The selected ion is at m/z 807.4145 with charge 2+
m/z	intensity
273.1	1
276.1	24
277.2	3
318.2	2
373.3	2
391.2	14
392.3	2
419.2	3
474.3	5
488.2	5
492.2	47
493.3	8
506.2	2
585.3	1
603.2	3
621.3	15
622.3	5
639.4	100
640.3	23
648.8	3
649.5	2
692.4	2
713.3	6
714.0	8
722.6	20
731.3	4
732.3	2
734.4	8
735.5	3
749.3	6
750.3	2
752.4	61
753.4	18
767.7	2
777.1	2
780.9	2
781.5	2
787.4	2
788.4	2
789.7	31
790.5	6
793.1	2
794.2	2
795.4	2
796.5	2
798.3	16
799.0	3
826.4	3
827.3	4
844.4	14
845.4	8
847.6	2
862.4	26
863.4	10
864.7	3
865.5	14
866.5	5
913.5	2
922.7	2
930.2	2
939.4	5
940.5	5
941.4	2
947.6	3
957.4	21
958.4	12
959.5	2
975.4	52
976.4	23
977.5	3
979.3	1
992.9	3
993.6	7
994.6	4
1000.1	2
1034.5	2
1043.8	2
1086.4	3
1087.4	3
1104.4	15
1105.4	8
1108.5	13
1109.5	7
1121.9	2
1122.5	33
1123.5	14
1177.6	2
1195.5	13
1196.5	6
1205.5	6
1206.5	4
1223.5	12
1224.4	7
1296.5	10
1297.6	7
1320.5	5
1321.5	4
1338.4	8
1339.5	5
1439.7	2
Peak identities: {"y2": 276.1, "y3": 391.2, "y4": 492.2, "y5": 639.4, "y6": 752.4, "y7": 865.5, "y8": 993.6, "y9": 1108.5, "y10": 1195.5, "y11": 1296.5, "y11²⁺": 648.8, "y12²⁺": 722.6, "b4": 419.2, "b5": 506.2, "b6": 621.3, "b7": 749.3, "b8": 862.4, "b9": 975.4, "b10": 1122.5, "b11": 1223.5, "b13": 1439.7, "y4-H2O": 474.3, "y6-H2O": 734.4, "y10-H2O": 1177.6, "b5-H2O": 488.2, "b6-H2O": 603.2, "b7-H2O": 731.3, "b8-H2O": 844.4, "b9-H2O": 957.4, "b10-H2O": 1104.4, "b11-H2O": 1205.5, "b12-H2O": 1320.5, "precursor-H2O²⁺": 798.3, "y3 isotope": 392.3, "y4 isotope": 493.3, "y5 isotope": 640.3, "y6-H2O isotope": 735.5, "b7 isotope": 750.3, "y6 isotope": 753.4, "b8 isotope": 863.4, "y7 isotope": 866.5, "y8 isotope": 994.6, "b10-H2O isotope": 1105.4, "y9 isotope": 1109.5, "b10 isotope": 1123.5, "y10 isotope": 1196.5, "b11 isotope": 1224.4, "y11 isotope": 1297.6, "b12-H2O isotope": 1321.5}
Peptide: GLFTSDQILFTDTR
Confidence: 99%
Mods: none
Monoisotopic mass: 1612.8097 Da
Precursor mass error: +2.9 ppm
Protein's organism: Pisum sativum
Precursor neutral mass: 1612.814 Da
Order taken from the database: G1-L2

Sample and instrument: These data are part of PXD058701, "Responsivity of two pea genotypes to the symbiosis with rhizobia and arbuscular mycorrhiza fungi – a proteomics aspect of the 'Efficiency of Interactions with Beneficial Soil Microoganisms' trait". The sample under study is from Lathyrus oleraceus. Conditions of this sample: strain: k-3358 (low responsive); material: root; treatment: non-inoculated control; time: 4 weeks growth; medium: non-sterile soil. Protein cleavage by trypsin. These are CID spectra acquired on LTQ Orbitrap. Fragment m/z values are accurate only to about 0.5.